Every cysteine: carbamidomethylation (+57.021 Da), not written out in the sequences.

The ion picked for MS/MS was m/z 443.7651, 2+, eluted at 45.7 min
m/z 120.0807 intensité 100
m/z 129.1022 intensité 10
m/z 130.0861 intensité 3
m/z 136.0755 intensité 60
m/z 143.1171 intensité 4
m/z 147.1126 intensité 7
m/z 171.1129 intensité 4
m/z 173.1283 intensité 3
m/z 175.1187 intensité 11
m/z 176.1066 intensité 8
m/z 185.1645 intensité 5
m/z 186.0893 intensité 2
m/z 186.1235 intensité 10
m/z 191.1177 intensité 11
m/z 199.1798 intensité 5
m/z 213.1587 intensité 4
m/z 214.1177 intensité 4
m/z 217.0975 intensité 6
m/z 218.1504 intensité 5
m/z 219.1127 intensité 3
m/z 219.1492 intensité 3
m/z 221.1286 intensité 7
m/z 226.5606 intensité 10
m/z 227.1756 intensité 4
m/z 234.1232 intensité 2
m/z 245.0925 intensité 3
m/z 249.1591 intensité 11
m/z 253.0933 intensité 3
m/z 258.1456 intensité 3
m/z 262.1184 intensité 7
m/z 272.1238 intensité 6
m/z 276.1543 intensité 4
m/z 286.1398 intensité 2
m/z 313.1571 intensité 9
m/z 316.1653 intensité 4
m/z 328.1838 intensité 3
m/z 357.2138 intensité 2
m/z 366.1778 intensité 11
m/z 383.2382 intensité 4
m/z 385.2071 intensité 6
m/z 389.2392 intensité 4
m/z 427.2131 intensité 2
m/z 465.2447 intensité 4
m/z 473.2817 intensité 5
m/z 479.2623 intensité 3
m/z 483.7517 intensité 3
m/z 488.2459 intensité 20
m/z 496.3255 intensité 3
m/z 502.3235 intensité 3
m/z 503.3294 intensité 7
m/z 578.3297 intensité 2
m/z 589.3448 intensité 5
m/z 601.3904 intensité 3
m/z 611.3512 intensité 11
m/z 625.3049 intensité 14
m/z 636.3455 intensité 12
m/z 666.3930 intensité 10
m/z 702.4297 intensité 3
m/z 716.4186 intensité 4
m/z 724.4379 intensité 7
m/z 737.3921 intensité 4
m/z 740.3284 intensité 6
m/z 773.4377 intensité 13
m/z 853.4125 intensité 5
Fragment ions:
* 773.44 = y7+
* 129.10 = y1-H2O+
* 147.11 = y1+
* 385.21 = b4+
* 171.11 = b2+
* 276.15 = y2+
* 143.12 = a2+
* 716.42 = y6+
* 389.24 = y3+
* 130.09 = y1-NH3+
* 258.15 = a3+
* 502.32 = y4+
* 601.39 = y5+
* 286.14 = b3+
* 357.21 = a4+
Putative IDs:
1) LGDVLIEK: 0.90
Monoisotopic mass: 885.5171 Da
Intensity explained: 14%
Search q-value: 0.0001
From protein: Type II secretory pathway, ATPase PulE/Tfp pilus assembly pathway, ATPase PilB (Ferpe_0377, H9UAH4)
Protein positions: 3-10
Neutral mass: 885.516 Da
Probably mixed in: FNVLLDHPSER/3 at m/z 442.90, with y1+ 175.12, b2+ 262.12, y4+ 488.25, y5+ 625.30, y6+ 740.33, y7+ 853.41

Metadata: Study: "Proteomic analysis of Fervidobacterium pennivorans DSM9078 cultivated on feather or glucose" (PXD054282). The sample under study is from Fervidobacterium pennivorans DSM 9078. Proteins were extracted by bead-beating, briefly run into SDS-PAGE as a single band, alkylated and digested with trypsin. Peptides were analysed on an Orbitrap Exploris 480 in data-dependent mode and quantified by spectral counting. Recorded for this sample: strain: DSM 9078; genome: CP003260. Protein cleavage by trypsin. Analysis was carried out on Orbitrap Exploris 480.